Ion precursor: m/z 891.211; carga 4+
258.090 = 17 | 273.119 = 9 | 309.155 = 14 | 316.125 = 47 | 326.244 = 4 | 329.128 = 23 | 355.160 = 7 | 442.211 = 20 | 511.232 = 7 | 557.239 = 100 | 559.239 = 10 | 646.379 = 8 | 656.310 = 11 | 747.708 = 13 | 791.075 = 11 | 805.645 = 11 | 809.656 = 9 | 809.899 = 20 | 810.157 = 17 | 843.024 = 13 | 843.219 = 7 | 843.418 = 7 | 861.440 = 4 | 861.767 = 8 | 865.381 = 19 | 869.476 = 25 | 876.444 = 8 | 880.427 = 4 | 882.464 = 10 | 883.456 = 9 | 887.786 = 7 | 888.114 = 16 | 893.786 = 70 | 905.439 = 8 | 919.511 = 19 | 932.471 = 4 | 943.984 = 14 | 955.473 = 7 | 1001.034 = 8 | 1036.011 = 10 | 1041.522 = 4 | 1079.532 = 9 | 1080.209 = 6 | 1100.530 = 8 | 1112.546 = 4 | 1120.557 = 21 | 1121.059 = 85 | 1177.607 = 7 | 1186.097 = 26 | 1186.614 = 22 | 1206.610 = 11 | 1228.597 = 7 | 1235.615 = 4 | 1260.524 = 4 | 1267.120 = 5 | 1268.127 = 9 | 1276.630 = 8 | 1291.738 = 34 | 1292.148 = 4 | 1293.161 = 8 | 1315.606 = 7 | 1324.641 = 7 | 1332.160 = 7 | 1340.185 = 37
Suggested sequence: LLVPC(+57.02)ALDPPNPNC(+57.02)YVC(+57.02)ASKPEVTVRLNVHK picked at isotope +1 (confidence 60%) / anything else (confidence 40%)
Ion assignments:
258.090 = 17 unassigned | 273.119 = 9 unassigned | 309.155 = 14 internal-PPN | 316.125 = 47 unassigned | 326.244 = 4 b3 | 329.128 = 23 internal-PC(+57.02)A | 355.160 = 7 unassigned | 442.211 = 20 internal-PC(+57.02)AL | 511.232 = 7 unassigned | 557.239 = 100 internal-PC(+57.02)ALD | 559.239 = 10 unassigned | 646.379 = 8 y11^2+ | 656.310 = 11 unassigned | 747.708 = 13 unassigned | 791.075 = 11 y20^3+ | 805.645 = 11 unassigned | 809.656 = 9 y28^4+ | 809.899 = 20 unassigned | 810.157 = 17 unassigned | 843.024 = 13 unassigned | 843.219 = 7 unassigned | 843.418 = 7 unassigned | 861.440 = 4 y22^3+ | 861.767 = 8 unassigned | 865.381 = 19 unassigned | 869.476 = 25 y15^2+ | 876.444 = 8 unassigned | 880.427 = 4 unassigned | 882.464 = 10 b8 | 883.456 = 9 unassigned | 887.786 = 7 unassigned | 888.114 = 16 unassigned | 893.786 = 70 y23^3+ | 905.439 = 8 unassigned | 919.511 = 19 unassigned | 932.471 = 4 unassigned | 943.984 = 14 unassigned | 955.473 = 7 unassigned | 1001.034 = 8 unassigned | 1036.011 = 10 unassigned | 1041.522 = 4 unassigned | 1079.532 = 9 unassigned | 1080.209 = 6 unassigned | 1100.530 = 8 unassigned | 1112.546 = 4 unassigned | 1120.557 = 21 unassigned | 1121.059 = 85 unassigned | 1177.607 = 7 y20-17^2+ | 1186.097 = 26 y20^2+ | 1186.614 = 22 unassigned | 1206.610 = 11 unassigned | 1228.597 = 7 unassigned | 1235.615 = 4 unassigned | 1260.524 = 4 unassigned | 1267.120 = 5 unassigned | 1268.127 = 9 unassigned | 1276.630 = 8 unassigned | 1291.738 = 34 y11 | 1292.148 = 4 unassigned | 1293.161 = 8 unassigned | 1315.606 = 7 unassigned | 1324.641 = 7 unassigned | 1332.160 = 7 unassigned | 1340.185 = 37 y23^2+

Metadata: The sample comes from Homo sapiens. Conditions of this sample: strain: U2OS; treatment: hydroxyurea; time: 24 h; extract: His10-SUMO-2 conjugate purification (denaturing). The peptides result from digestion with trypsin. Fragmentation method: HCD.